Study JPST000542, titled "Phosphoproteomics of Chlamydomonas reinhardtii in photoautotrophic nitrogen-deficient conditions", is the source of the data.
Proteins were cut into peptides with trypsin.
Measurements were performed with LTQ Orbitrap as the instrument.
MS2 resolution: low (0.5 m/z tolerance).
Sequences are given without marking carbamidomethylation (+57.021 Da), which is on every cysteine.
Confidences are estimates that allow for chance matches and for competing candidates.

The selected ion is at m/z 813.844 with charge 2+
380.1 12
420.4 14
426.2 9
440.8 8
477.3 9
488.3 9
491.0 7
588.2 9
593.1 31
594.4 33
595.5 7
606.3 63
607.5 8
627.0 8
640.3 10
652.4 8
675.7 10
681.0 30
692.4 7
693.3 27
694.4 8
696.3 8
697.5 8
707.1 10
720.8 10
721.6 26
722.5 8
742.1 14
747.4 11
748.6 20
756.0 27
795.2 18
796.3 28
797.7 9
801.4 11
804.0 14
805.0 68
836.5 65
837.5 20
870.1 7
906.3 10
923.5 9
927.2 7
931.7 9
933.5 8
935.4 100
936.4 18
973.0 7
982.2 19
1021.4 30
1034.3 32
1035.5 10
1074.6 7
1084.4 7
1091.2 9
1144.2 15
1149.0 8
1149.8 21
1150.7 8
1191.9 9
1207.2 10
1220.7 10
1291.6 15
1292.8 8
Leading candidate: APS[+79.9663]AADVVDDWGSTR
Reliability: 99%
PTMs: phosphorylation on S3 | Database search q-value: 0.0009 | Precursor neutral mass: 1625.673 Da
Labelled peaks:
  420.4 y4
  606.3 y5
  836.5 y7
  935.4 y8
  1034.3 y9
  1220.7 y11
  1291.6 y12
  593.1 b6
  692.4 b7
  906.3 b9
  1021.4 b10
  588.2 y5-H2O
  681.0 y13-H3PO4++
  380.1 b5-H3PO4
  594.4 b7-H3PO4
  693.3 b8-H3PO4
  923.5 b10-H3PO4
  805.0 parent-H2O++
  595.5 b7-H3PO4 iso1
  694.4 b8-H3PO4 iso1
  837.5 y7 iso1
  936.4 y8 iso1
  1035.5 y9 iso1